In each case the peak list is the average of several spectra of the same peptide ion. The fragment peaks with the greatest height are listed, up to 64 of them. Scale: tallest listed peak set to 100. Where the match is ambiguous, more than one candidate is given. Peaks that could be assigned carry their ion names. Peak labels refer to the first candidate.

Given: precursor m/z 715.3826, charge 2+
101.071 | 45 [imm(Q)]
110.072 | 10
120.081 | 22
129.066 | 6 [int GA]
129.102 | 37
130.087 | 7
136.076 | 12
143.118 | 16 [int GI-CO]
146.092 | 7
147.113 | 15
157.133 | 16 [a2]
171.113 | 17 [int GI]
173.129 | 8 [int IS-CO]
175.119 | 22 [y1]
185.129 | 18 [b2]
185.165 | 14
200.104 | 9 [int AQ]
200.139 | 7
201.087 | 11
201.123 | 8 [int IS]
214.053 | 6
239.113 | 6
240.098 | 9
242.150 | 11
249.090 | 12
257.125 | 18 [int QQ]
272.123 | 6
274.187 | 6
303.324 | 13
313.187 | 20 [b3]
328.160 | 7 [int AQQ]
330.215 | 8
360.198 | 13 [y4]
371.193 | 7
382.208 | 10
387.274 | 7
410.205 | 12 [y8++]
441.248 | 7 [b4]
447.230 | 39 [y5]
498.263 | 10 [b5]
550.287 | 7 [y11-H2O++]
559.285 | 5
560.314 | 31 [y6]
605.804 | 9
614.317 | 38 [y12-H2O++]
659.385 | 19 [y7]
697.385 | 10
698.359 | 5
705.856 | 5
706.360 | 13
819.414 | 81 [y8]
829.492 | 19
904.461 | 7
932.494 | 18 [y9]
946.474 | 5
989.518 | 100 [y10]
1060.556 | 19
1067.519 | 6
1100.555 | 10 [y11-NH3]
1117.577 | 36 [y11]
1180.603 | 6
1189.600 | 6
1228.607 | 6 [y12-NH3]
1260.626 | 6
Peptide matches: {"LAQQGIC(+57.02)VISGGAR": 0.99}
Modifications: carbamidomethylation on C7
Formula: C59H104N20O19S
Calculated monoisotopic mass: 1428.7507 Da
Bonds covered: 10 of 13
Residues the ladder does not order: L1-A2, G11-A13

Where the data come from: The sample analysed here came from Escherichia coli. Which fragmentation method? HCD.